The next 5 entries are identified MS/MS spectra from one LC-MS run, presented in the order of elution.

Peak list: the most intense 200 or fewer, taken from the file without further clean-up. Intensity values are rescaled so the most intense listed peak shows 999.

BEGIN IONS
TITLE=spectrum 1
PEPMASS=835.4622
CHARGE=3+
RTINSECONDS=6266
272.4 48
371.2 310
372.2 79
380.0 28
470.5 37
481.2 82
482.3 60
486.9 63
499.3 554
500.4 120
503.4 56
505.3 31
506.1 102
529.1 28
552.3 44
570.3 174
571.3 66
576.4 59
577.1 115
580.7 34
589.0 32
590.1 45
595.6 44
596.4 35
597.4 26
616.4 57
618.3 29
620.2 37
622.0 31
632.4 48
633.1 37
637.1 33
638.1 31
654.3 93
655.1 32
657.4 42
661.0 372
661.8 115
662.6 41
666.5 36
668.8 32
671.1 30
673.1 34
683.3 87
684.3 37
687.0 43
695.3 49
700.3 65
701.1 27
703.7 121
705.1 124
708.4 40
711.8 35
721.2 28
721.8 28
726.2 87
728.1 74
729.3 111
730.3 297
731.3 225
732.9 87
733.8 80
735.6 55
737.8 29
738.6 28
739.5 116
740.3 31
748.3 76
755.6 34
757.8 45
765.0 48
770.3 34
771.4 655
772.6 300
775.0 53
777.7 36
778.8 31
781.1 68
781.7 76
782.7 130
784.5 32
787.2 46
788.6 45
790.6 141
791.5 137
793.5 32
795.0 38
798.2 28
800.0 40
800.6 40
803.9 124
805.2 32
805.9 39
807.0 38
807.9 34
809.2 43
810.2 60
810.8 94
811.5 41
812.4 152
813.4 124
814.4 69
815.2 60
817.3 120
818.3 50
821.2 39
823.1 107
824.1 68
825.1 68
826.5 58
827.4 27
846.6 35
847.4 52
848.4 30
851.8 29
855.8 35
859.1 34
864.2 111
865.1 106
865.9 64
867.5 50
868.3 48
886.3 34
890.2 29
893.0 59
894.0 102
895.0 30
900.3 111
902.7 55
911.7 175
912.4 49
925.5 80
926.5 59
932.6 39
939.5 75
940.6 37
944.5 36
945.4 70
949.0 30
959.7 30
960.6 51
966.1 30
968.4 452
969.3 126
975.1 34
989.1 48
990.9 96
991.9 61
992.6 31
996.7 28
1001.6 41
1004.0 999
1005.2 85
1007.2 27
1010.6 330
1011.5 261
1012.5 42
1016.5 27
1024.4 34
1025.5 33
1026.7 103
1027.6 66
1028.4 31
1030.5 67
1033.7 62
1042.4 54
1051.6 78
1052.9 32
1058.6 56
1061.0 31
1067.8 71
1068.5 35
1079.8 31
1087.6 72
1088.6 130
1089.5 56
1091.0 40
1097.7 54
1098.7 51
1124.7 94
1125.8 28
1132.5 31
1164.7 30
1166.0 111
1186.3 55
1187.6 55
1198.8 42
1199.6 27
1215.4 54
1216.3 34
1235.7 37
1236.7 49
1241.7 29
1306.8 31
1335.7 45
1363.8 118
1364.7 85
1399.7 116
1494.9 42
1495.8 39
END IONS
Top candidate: [TMT6plex]-SASGPAAPAAPAGATATIELAQPVR
Confidence in the match: near certain, 99%
Assignments: 371.2 (y(3)) | 372.2 (y(3) M+1) | 481.2 (y(4)-18) | 499.3 (y(4)) | 500.4 (y(4) M+1) | 570.3 (y(5)) | 571.3 (y(5) M+1) | 654.3 (b(14)^2) | 683.3 (y(6) or b(6)-17) | 700.3 (b(6)) | 771.4 (b(7)) | 790.6 (b(17)^2) | 812.4 (y(7)) | 894.0 (y(19)-18^2) | 911.7 (b(19)^2) | 925.5 (y(8)) | 926.5 (y(8) M+1) | 939.5 (b(9)) | 940.6 (b(9) M+1) | 968.4 (b(20)^2) | 1004.0 (b(21)^2) | 1010.6 (b(10)) | 1011.5 (b(10) M+1) | 1026.7 (y(9)) | 1027.6 (y(9) M+1) | 1097.7 (y(10)) | 1166.0 (b(24)^2) | 1235.7 (b(13)) | 1494.9 (y(15)) | 1495.8 (y(15) M+1)

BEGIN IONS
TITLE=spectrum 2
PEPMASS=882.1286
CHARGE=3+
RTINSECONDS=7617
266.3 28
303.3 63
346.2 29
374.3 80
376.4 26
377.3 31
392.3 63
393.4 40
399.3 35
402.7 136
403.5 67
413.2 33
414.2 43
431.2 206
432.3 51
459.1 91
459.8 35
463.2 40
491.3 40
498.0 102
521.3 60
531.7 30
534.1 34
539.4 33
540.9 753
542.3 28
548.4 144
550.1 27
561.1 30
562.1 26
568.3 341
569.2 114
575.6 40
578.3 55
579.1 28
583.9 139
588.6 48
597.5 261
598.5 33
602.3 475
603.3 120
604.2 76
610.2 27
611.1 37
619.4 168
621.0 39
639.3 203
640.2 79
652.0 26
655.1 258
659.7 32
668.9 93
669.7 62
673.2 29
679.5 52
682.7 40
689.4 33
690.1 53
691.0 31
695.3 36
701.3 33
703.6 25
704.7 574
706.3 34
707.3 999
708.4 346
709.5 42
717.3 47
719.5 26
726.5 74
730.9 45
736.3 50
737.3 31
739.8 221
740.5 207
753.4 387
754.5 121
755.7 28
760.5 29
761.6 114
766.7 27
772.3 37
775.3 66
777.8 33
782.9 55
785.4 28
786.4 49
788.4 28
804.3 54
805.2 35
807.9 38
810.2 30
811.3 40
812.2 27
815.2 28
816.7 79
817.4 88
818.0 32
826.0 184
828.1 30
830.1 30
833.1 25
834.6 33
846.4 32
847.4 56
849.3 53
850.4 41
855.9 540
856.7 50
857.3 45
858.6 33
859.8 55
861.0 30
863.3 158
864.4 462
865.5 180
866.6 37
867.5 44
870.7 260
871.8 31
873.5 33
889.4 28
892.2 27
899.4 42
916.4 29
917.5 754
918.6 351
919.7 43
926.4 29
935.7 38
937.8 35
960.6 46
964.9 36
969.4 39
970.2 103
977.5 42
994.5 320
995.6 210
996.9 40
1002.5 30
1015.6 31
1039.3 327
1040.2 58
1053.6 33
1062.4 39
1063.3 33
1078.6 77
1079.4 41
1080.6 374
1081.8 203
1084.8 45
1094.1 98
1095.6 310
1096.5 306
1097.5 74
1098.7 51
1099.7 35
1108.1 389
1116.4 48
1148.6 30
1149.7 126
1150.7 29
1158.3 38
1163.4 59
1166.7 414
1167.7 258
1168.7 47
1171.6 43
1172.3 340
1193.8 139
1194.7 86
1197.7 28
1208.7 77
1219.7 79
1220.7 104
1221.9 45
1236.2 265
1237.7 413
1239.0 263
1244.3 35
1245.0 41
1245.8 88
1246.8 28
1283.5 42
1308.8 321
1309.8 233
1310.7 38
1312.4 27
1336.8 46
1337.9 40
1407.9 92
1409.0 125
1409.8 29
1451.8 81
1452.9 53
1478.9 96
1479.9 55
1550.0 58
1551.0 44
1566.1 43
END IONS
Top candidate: [TMT6plex]-GSFGEPLYLDVAATIQNAHQQR
Confidence in the match: near certain, 99%
Assignments: 303.3 (y(2)) | 374.3 (b(2)) | 431.2 (y(3)) | 432.3 (y(3) M+1) | 498.0 (y(8)^2) | 521.3 (b(3)) | 548.4 (y(9)^2) | 568.3 (y(4)) | 569.2 (y(4) M+1) | 578.3 (b(4)) | 583.9 (y(10)^2) | 597.5 (b(9)^2) | 619.4 (y(11)^2) | 639.3 (y(5)) | 640.2 (y(5) M+1) | 655.1 (b(10)^2) | 668.9 (y(12)^2) | 704.7 (b(11)^2) | 707.3 (b(5)) | 708.4 (b(5) M+1) | 739.8 (b(12)^2) | 753.4 (y(6)) | 754.5 (y(6) M+1) | 826.0 (b(14)^2) | 864.4 (y(15)^2) | 917.5 (b(7)) | 918.6 (b(7) M+1) | 994.5 (y(8)) | 995.6 (y(8) M+1) | 1039.3 (b(18)^2) | 1080.6 (b(8)) | 1081.8 (b(8) M+1) | 1095.6 (y(9)) | 1166.7 (y(10)) | 1167.7 (y(10) M+1) | 1193.8 (b(9)) | 1194.7 (b(9) M+1) | 1220.7 (y(11)-17) | 1221.9 (y(11)-17 M+1) | 1237.7 (y(11)) | 1308.8 (b(10)) | 1309.8 (b(10) M+1) | 1336.8 (y(12)) | 1337.9 (y(12) M+1) | 1407.9 (b(11)) | 1451.8 (y(13)) | 1452.9 (y(13) M+1) | 1478.9 (b(12)) | 1479.9 (b(12) M+1) | 1550.0 (b(13)) | 1551.0 (b(13) M+1)

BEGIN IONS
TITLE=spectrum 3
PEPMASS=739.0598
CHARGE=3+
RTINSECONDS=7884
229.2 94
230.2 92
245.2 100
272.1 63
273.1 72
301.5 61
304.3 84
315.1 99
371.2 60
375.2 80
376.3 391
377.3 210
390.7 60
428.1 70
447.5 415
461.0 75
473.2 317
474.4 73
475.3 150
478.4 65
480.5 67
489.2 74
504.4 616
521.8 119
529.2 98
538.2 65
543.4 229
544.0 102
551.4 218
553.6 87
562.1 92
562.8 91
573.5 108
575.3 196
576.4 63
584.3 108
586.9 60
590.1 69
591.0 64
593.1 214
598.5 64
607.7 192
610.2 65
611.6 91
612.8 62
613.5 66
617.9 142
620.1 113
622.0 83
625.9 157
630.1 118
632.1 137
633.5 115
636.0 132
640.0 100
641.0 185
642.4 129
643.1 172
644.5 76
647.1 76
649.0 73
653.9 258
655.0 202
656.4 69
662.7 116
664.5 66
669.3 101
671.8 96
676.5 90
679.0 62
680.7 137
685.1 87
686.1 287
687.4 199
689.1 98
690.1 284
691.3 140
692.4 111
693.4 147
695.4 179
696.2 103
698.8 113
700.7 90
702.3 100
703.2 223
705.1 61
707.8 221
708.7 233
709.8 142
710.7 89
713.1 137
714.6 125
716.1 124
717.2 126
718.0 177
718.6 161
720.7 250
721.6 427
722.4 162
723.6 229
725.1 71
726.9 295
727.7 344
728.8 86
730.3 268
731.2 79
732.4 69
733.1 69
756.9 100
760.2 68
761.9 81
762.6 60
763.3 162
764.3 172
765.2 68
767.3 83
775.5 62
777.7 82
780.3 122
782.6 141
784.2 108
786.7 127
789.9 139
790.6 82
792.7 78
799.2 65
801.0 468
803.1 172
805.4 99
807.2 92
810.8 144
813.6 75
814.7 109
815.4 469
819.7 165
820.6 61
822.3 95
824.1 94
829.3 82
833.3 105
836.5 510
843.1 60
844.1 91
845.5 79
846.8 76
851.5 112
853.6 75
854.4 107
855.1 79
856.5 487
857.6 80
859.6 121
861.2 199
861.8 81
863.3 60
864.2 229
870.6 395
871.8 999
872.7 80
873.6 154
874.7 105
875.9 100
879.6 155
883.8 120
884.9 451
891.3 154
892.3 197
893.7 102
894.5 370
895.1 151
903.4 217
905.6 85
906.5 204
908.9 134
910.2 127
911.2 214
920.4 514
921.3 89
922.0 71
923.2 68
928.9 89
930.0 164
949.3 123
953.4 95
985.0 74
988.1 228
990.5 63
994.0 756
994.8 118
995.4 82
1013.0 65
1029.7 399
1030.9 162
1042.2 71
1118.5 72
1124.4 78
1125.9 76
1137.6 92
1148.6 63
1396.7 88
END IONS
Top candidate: [TMT6plex]-HLLPNPAELAEGEAAPM[Oxidation]PL
Confidence in the match: near certain, 99%
Assignments: 229.2 (y(2)) | 376.3 (y(3)) | 473.2 (y(4)) | 474.4 (y(4) M+1) | 551.4 (b(8)^2) | 575.3 (b(3)-18) | 576.4 (b(3)-18 M+1) | 593.1 (b(3)) | 607.7 (b(9)^2) | 707.8 (b(11)^2) | 801.0 (b(13)^2) | 836.5 (b(14)^2) | 871.8 (b(15)^2) | 920.4 (b(16)^2) | 994.0 (b(17)^2)

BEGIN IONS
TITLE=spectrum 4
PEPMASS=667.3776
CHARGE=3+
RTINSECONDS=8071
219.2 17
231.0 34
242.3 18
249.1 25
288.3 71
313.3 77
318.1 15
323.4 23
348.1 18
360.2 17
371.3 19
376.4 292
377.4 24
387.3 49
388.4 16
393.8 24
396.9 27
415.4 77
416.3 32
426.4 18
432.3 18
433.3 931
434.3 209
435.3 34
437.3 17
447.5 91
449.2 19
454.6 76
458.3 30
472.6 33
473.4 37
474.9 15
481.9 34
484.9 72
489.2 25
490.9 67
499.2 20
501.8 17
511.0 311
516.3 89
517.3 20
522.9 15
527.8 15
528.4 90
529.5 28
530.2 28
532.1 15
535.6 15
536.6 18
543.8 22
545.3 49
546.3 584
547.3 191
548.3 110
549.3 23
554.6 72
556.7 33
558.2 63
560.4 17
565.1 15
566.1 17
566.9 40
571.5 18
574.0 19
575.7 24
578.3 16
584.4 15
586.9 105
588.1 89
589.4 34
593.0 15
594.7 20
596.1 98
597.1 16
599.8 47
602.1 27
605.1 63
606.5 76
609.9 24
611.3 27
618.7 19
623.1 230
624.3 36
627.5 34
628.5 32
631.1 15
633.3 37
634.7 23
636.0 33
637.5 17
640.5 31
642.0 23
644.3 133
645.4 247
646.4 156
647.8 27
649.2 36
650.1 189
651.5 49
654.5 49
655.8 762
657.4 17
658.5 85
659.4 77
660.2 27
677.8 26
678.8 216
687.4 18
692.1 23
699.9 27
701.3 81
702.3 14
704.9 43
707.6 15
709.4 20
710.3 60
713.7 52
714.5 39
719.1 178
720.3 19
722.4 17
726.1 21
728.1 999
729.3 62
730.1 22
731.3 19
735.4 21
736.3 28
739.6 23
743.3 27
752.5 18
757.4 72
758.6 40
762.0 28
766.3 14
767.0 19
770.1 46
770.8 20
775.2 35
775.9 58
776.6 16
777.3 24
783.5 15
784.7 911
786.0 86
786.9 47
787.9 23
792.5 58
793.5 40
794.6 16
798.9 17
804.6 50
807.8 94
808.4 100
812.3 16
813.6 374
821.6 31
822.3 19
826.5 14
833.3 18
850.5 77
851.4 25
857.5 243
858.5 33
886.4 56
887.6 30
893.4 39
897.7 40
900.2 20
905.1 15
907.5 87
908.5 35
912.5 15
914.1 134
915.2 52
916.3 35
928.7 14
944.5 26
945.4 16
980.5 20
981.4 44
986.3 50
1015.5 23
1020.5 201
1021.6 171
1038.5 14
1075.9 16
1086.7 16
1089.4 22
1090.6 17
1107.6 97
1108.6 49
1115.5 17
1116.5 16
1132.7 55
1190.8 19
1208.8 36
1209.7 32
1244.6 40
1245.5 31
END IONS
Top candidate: [TMT6plex]-ASSIFDGLSTM[Oxidation]VIGK[TMT6plex]
Confidence in the match: near certain, 99%
Assignments: 376.4 (y(1)) | 377.4 (y(1) M+1) | 433.3 (y(2)) | 434.3 (y(2) M+1) | 447.5 (y(6)^2) | 511.0 (b(8)^2) | 528.4 (y(3)-18) | 529.5 (y(3)-18 M+1) | 546.3 (y(3)) | 645.4 (y(4)) | 678.8 (b(11)^2) | 719.1 (b(12)-18^2) | 728.1 (b(12)^2) | 735.4 (b(5)) | 784.7 (b(13)^2) | 792.5 (y(5)) | 907.5 (b(7)) | 908.5 (b(7) M+1) | 1020.5 (b(8)) | 1107.6 (b(9)) | 1108.6 (b(9) M+1)

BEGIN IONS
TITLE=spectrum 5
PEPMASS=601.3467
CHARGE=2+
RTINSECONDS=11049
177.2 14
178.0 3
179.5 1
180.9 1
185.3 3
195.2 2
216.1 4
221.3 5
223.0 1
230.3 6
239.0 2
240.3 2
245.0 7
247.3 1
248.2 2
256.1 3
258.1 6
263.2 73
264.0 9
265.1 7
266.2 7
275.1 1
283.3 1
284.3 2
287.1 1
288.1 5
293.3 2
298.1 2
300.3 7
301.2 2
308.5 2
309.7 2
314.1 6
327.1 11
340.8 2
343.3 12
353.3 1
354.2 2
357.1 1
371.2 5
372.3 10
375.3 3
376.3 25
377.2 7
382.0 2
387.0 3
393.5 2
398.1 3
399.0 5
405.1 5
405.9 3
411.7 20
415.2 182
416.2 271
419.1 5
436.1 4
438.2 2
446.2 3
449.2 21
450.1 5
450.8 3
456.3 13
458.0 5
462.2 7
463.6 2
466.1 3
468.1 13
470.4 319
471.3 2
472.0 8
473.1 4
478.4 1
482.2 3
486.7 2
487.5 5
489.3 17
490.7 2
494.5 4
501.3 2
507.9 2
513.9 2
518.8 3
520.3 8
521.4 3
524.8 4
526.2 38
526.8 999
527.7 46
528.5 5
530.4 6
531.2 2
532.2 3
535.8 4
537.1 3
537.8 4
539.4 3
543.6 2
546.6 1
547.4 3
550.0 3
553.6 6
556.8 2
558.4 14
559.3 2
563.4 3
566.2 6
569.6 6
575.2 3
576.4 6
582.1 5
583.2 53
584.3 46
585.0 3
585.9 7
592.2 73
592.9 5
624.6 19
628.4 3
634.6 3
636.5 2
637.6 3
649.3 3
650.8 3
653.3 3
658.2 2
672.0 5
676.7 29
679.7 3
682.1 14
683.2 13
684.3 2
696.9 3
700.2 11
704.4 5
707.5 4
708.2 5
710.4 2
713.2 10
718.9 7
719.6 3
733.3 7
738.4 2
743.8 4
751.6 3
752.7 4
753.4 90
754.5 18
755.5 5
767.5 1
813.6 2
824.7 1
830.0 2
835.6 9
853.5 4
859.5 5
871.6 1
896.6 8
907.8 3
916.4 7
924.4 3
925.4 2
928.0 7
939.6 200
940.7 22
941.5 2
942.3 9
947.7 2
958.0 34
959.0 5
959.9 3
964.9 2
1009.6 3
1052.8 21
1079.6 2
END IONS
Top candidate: [TMT6plex]-LPLEAWLM
Confidence in the match: very likely, 90%
Assignments: 263.2 (y(2)) | 449.2 (y(3)) | 450.1 (y(3) M+1) | 592.2 (parent-18^2) | 753.4 (b(5)) | 754.5 (b(5) M+1) | 939.6 (b(6)) | 940.7 (b(6) M+1) | 1052.8 (b(7))

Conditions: The sample was prepared from Paratrimastix pyriformis. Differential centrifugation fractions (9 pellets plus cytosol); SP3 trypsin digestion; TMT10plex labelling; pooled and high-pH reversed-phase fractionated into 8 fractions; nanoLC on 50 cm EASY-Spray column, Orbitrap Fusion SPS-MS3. Sample conditions: material: cells; tmt channels: differential centrifugation subcellular fractions (LOPIT). Protease for the digest: trypsin. Instrument and fragmentation method: Orbitrap Fusion, CID. The fragment scans are low resolution (about ±0.5 m/z).